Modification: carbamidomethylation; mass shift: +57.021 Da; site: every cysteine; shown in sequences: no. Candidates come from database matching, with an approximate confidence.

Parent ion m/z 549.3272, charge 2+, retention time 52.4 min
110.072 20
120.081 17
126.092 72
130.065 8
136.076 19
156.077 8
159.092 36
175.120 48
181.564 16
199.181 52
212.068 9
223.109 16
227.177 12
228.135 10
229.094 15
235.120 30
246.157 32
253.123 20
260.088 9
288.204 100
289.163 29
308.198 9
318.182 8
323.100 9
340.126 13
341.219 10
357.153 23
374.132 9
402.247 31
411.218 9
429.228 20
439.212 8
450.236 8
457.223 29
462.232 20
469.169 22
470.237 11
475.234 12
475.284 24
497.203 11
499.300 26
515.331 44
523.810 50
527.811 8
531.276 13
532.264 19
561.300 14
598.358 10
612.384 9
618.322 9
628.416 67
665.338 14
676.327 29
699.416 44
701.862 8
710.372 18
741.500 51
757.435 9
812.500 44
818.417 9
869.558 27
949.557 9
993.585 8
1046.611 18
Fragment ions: 175.12 y1 +R, 289.16 y3 +GG, 402.25 y4 +I, 515.33 y5 +L, 628.42 y6 +L, 741.50 y7 +L, 869.56 y8 +Q, 229.09 b2 +NN, 357.15 b3 +Q, 470.24 b4 +L, 212.07 b2-NH3, 340.13 b3-NH3, 228.14 int IGG, 341.22 int LIGG
Likeliest peptide: NNQLLLIGGR
P(correct): 0.99
Modifications: none; Chemical formula: C47H84N16O14; Monoisotopic mass: 1096.6353 Da; Precursor mass error: +4.1 ppm; Backbone bonds with an ion: 7 of 9; Taxon: Saccharomyces cerevisiae

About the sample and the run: Biological source: Saccharomyces cerevisiae. Experimental condition: material: cells; medium: medium lacking leucine and uracil. The proteins underwent trypsin digestion. Mass spectrometer: Orbitrap Eclipse. Fragmentation method: HCD.